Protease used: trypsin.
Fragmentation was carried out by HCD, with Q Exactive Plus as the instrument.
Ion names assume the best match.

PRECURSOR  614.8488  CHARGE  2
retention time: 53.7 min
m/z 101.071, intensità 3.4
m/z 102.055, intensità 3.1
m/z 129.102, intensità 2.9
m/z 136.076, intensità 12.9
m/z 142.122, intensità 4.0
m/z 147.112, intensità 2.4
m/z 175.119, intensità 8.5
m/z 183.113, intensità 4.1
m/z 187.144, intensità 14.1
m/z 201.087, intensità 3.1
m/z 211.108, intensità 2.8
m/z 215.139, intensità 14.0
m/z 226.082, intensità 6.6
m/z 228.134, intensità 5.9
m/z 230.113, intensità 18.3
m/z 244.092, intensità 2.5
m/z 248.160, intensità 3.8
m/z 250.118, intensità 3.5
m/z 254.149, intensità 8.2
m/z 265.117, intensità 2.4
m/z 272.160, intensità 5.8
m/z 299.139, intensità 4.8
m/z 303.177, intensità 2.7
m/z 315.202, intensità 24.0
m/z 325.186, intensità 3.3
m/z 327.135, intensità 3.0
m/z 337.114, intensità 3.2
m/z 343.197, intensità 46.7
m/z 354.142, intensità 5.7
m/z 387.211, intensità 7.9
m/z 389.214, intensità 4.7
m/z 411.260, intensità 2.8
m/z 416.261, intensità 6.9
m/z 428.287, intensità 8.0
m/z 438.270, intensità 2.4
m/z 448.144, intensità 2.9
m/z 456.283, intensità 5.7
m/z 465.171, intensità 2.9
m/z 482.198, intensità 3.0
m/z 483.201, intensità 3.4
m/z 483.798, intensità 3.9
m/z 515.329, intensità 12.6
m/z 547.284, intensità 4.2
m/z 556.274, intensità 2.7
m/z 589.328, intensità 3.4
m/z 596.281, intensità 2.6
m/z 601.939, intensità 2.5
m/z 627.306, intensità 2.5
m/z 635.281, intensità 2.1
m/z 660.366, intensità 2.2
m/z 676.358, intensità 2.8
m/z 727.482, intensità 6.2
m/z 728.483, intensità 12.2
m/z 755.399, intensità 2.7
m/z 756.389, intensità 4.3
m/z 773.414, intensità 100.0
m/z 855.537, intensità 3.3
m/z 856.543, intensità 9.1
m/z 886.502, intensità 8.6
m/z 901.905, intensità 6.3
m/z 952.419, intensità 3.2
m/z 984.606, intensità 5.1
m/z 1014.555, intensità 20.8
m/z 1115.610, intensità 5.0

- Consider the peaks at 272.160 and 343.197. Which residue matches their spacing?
  The gap is 71.037, which matches alanine (A), residue mass 71.037.

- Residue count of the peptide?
  It contains 13 residues.

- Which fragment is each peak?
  {"y1": 147.112, "y4": 389.214, "y6": 589.328, "y7": 676.358, "y8": 773.414, "y8(2+)": 387.211, "y9": 886.502, "y11": 1014.555, "y12": 1115.610, "b2": 215.139, "b3": 272.160, "b4": 343.197, "b5": 456.283, "y1-18": 129.102, "y8-18": 755.399, "y8-17": 756.389, "b3-18": 254.149, "b4-18": 325.186, "b5-18": 438.270, "a2": 187.144, "a4": 315.202, "a5": 428.287, "TGA internal": 230.113, "PSSLGN internal": 556.274}

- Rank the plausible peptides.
  ITGAIPSSLGNAK, probability 99%